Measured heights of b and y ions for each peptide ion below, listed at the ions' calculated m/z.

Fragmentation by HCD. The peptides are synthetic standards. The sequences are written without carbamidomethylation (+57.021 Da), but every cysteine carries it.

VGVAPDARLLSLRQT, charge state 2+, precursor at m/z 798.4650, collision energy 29
157.097 2 b2
248.124 3 y2
256.166 15 b3
327.203 6 b4
404.225 2 y3
493.809 2 y8²⁺
529.327 100 y9²⁺
539.282 2 b6
604.341 4 y5
635.367 8 y11²⁺
670.886 3 y12²⁺
674.907 26 b13²⁺
717.425 3 y6
720.420 2 y13²⁺
738.936 13 b14²⁺
748.931 3 y14²⁺
766.421 3 b8
830.509 4 y7
992.589 2 b10
1057.648 2 y9
1192.705 2 b12
1269.727 2 y11

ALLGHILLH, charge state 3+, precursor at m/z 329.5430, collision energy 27
156.077 100 y1
185.128 12 b2
269.161 17 y2
316.698 53 y5²⁺
345.208 61 y6²⁺
382.245 19 y3
401.750 48 y7²⁺
458.292 6 y8²⁺
495.329 27 y4
632.388 4 y5
689.409 15 y6

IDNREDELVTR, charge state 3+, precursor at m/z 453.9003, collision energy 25
175.119 2 y1
188.121 1 y3²⁺
229.118 5 b2
244.663 2 y4²⁺
276.167 9 y2
372.170 3 b6²⁺
375.235 22 y3
436.691 4 b7²⁺
488.319 10 y4
493.233 1 b8²⁺
509.270 1 y8²⁺
566.291 41 y9²⁺
617.362 4 y5
623.805 100 y10²⁺
743.332 2 b6
872.374 9 b7
985.458 2 b8

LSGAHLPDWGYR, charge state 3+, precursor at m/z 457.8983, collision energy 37
175.119 17 y1
201.123 5 b2
338.182 3 y2
395.204 14 y3
396.206 3 b8²⁺
397.185 2 y6²⁺
466.241 21 b5
522.257 2 y8²⁺
579.325 1 b6
581.283 100 y4
629.802 2 y11²⁺
696.310 12 y5
793.363 95 y6
906.447 21 y7
1043.506 2 y8

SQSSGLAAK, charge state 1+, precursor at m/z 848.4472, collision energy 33
147.113 21 y1
216.098 57 b2
218.150 33 y2
289.187 100 y3
303.130 25 b3
390.162 3 b4
402.271 39 y4
447.183 30 b5
459.293 51 y5
546.325 49 y6
560.267 29 b6
631.305 35 b7
633.357 80 y7
702.342 17 b8
761.415 5 y8

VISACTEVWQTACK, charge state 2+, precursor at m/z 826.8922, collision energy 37
147.113 18 y1
213.160 87 b2
300.192 29 b3
307.143 97 y2
371.229 4 b4
378.181 52 y3
479.228 100 y4
607.287 44 y5
793.366 93 y6
860.418 2 b8
892.435 34 y7
1021.477 18 y8
1122.525 26 y9
1282.555 17 y10
1353.593 9 y11
1440.625 13 y12

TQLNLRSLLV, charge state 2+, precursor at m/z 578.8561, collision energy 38
118.086 7 y1
230.114 59 b2
231.170 11 y2
343.198 4 b3
363.716 2 b6²⁺
407.233 3 b7²⁺
457.241 1 b4
587.388 9 y5
700.472 12 y6
726.426 6 b6
813.458 16 b7
814.515 44 y7
926.542 17 b8
927.599 100 y8
1039.626 8 b9
1055.657 3 y9

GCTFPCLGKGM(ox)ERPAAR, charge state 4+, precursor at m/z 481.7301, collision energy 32
175.119 3 y1
218.059 10 b2
319.107 1 b3
414.246 2 y4
452.227 4 y8²⁺
454.564 7 y12³⁺
486.915 100 y13³⁺
516.274 3 y9²⁺
535.938 19 y14³⁺
544.785 15 y10²⁺
569.620 3 y15³⁺
601.327 15 y11²⁺
681.342 13 y12²⁺
729.869 30 y13²⁺

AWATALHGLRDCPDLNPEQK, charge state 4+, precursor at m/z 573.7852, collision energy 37
147.113 52 y1
258.124 61 b2
275.171 44 y2
329.161 5 b3
404.214 9 y3
501.267 100 y4
560.270 34 y14³⁺
597.958 6 b16³⁺
615.310 16 y5
621.644 9 y16³⁺
655.327 30 y17³⁺
673.323 7 b18³⁺
679.006 16 y18³⁺
686.320 6 y11²⁺
725.356 5 b13²⁺
728.394 17 y6
742.862 4 y12²⁺
751.389 7 b7
771.372 53 y13²⁺
782.870 8 b14²⁺
839.902 57 y14²⁺
843.421 4 y7
896.444 16 y15²⁺
931.963 18 y16²⁺
940.473 11 y8
982.486 8 y17²⁺
1100.504 5 y9